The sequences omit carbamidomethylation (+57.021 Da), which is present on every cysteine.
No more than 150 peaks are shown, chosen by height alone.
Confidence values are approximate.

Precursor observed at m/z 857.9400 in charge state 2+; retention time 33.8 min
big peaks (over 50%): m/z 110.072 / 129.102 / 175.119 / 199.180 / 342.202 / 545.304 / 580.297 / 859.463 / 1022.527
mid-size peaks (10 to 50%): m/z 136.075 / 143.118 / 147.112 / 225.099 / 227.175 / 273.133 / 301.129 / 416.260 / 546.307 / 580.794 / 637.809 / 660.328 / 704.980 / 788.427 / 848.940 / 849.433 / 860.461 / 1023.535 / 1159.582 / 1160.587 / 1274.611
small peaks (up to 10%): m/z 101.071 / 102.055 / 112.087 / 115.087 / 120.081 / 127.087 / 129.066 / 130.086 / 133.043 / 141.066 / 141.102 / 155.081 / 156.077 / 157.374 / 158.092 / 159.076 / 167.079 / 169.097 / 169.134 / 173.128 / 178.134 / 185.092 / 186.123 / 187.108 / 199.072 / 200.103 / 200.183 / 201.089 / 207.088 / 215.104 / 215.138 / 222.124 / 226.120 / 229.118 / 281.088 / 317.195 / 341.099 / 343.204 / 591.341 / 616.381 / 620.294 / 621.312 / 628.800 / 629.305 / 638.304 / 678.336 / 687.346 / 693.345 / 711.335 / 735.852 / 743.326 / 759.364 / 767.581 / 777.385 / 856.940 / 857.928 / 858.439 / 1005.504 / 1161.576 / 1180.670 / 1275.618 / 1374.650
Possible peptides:
1. LIDVN(deam)HYAKDEVAAR	0.99
Formula: C75H119N21O25
Calculated monoisotopic mass: 1713.8686 Da
Mass error: -1.8 ppm
Intensity explained: 65%
Bonds covered: 11 of 14
Protein match: Spectrin alpha chain, non-erythrocytic 1 (SPTAN1, Q13813)
Protein positions: 638-652
Annotation:
E immonium	102.055
H immonium	110.072
R-NH3 immonium	112.087
Y immonium	136.075
y(1)-NH3	158.092
y(1)	175.119
internal-DV-CO	187.108
a(2)	199.180
a(2) isotope	200.183
internal-DV	215.104
b(2)	227.175
internal-ID	229.118
internal-HY-CO	273.133
internal-HY	301.129
y(3)	317.195
b(3)	342.202
b(3) isotope	343.204
y(4)	416.260
y(5)	545.304
y(5) isotope	546.307
y(10)^2+	580.297
y(10)^2+ isotope	580.794
y(11)-H2O^2+	628.800
y(11)-H2O^2+ isotope	629.305
y(11)^2+	637.809
y(6)	660.328
y(12)-H2O^2+	678.336
y(12)^2+	687.346
y(13)-H2O^2+	735.852
y(7)	788.427
precursor-H2O^2+	848.940
precursor-NH3^2+	849.433
y(9)-NH3	1005.504
y(9)	1022.527
y(9) isotope	1023.535
y(10)	1159.582
y(10) isotope	1160.587
y(11)	1274.611
y(11) isotope	1275.618

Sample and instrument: The sample was obtained from Homo sapiens. Conditions of this sample: strain: primary human umbilical vein endothelial cells (HUVEC); material: cells; extract: nuclear protein fraction; treatment: untreated control; method: Q Exactive, data-dependent label-free. The proteins had been digested by trypsin. Ions fragmented via HCD.